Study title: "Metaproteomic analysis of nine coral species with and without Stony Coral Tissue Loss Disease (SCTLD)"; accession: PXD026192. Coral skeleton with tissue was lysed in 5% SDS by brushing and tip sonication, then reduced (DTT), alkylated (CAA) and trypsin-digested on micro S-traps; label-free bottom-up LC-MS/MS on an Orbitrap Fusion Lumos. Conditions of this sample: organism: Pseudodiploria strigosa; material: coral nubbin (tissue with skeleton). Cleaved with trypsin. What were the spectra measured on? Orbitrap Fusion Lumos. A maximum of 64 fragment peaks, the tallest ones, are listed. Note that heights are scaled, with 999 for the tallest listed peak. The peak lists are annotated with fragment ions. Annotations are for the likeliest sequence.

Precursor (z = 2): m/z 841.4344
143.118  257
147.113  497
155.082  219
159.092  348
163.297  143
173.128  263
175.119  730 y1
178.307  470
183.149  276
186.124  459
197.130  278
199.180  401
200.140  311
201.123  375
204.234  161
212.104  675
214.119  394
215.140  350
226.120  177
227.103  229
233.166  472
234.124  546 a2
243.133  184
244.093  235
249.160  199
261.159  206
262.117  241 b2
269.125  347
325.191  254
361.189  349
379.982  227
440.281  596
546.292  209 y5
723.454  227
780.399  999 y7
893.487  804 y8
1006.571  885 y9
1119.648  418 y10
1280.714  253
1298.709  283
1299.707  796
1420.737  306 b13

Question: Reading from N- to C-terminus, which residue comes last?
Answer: R = arginine.

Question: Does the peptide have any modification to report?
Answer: Nope.

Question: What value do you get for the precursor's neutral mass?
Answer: Taking the proton mass 1.00728 off the m/z and then multiplying by 2 gives 1680.854 Da.

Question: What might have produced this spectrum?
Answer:
* NFDDALLLSFVGQSR (confidence 0.99)

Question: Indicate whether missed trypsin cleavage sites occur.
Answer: It has none.

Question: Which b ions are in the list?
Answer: b2 and b13.